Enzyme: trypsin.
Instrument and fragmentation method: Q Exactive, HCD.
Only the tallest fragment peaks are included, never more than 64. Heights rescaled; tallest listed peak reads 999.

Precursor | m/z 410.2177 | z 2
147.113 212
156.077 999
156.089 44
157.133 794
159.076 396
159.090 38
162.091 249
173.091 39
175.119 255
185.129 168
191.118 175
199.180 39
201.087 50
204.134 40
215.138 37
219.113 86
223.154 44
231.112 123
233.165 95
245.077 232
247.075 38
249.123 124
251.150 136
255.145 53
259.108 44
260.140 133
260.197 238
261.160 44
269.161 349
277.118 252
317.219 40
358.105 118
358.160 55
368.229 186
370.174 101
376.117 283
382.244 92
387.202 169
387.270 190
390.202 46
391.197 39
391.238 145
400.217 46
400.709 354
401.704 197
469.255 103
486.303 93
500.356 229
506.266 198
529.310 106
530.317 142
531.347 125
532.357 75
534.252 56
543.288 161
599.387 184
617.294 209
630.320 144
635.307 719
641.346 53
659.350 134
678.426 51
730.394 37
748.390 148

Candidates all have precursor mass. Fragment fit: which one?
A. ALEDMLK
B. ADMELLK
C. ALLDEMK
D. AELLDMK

The answer is ALEDMLK, option A. The b and y ion matches total 7 for A, 3 for B, 4 for C and 4 for D.

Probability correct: 99%
Peak identities: 147.113 is y1; 157.133 is a2; 185.129 is b2; 260.197 is y2; 358.105 is int EDM-H2O; 358.160 is int LED; 376.117 is int EDM; 391.238 is y3; 401.704 is p-NH3++; 506.266 is y4; 617.294 is y5-H2O; 635.307 is y5; 748.390 is y6